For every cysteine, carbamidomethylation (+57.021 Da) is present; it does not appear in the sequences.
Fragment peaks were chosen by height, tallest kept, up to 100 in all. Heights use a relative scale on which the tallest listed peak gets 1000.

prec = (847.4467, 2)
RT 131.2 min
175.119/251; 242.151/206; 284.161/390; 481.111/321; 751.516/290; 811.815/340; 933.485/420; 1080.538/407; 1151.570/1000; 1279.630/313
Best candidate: ISTIQAFNNSVSGISR (0.90)
Theoretical neutral mass: 1692.8795 Da | Precursor mass error: -0.4 ppm | Cleavages seen: 5 of 15 | Precursor neutral mass: 1692.879 Da
Assignments:
| m/z | ion |
|---|---|
| 175.119 | y1 |
| 933.485 | y9 |
| 1080.538 | y10 |
| 1151.570 | y11 |
| 1279.630 | y12 |
| 284.161 | b3-H2O |
| 242.151 | IQ internal |

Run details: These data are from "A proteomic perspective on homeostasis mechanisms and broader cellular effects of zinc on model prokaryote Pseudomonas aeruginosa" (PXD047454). The sample originates from Pseudomonas aeruginosa PAO1. Proteomic study of how zinc availability affects Pseudomonas aeruginosa, comparing cultures grown in M9 minimal medium with or without 14.2 µM added Zn2+. Strain MPAO1 and a cntM knockout unable to make the zinc-complexing metabolite pseudopaline were used, with biological triplicates analysed by both DDA and DIA. Experimental condition: material: cells; medium: M9 minimal medium; time: 16 h (mid-log phase). Proteins were cut into peptides with trypsin. Measured on Q Exactive.